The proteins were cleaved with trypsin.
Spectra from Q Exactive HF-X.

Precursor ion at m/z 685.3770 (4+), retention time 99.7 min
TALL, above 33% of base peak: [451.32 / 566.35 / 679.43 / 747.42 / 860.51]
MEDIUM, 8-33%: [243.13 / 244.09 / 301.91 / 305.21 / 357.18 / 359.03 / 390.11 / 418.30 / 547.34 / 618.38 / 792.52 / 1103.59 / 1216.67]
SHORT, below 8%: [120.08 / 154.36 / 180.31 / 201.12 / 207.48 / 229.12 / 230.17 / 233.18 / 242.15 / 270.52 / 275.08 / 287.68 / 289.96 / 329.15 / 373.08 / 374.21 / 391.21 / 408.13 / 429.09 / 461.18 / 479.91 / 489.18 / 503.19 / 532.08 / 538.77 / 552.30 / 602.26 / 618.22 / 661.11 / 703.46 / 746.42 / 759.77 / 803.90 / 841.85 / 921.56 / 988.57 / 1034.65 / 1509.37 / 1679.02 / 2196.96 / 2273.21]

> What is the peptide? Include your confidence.
[+304.2071]-IEAELQDIC[+57.0215]NDVLELLDK[+304.2071]
Match confidence: very high
Alternatives: nothing close

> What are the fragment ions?
- 451.32: y1
- 566.35: y2
- 679.43: y3
- 792.52: y4
- 921.56: y5
- 1034.65: y6
- 418.30: b1
- 547.34: b2
- 618.38: b3
- 747.42: b4
- 860.51: b5
- 988.57: b6
- 1103.59: b7
- 1216.67: b8
- 201.12: int DI-CO
- 229.12: int DI
- 242.15: int LQ
- 243.13: int EL
- 244.09: int QD
- 275.08: int C[+57.0215]N
- 329.15: int NDV
- 357.18: int LQD
- 390.11: int C[+57.0215]ND
- 489.18: int C[+57.0215]NDV
- 503.19: int DIC[+57.0215]N
- 305.21: whole tag

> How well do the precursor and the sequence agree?
Calculation gives m/z 685.3749, hence an error of +3.1 ppm.

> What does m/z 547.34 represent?
It is b2 at m/z 547.34: the first 2 residues (IE), charge 1+.